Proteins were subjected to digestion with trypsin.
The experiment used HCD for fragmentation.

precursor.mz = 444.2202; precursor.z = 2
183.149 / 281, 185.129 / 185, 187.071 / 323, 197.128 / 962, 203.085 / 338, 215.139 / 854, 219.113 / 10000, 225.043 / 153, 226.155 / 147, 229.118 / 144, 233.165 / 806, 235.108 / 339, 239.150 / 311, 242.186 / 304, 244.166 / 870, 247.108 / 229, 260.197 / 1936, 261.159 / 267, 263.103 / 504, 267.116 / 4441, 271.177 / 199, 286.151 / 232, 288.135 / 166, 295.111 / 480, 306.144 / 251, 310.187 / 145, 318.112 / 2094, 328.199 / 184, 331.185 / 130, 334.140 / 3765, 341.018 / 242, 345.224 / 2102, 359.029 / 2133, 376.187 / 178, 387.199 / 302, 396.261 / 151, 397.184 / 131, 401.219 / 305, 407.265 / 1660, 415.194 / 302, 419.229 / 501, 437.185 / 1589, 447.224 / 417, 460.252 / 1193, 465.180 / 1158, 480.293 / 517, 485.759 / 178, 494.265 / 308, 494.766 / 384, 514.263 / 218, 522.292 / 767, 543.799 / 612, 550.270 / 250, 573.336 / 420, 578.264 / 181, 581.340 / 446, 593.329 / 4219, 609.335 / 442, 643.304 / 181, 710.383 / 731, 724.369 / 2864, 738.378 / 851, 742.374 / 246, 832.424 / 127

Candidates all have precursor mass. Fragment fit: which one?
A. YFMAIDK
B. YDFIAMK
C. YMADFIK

C - YMADFIK. Tally of matched b and y ions: 1 for A, 2 for B and 6 for C.

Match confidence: 0.99
Interpreted peaks: 242.186 (y2-H2O), 260.197 (y2), 267.116 (a2), 295.111 (b2), 318.112 (int(MAD)), 334.140 (int(ADF)), 376.187 (int(DFI)), 407.265 (y3), 447.224 (int(ADFI)), 465.180 (int(MADF)), 522.292 (y4), 593.329 (y5), 724.369 (y6)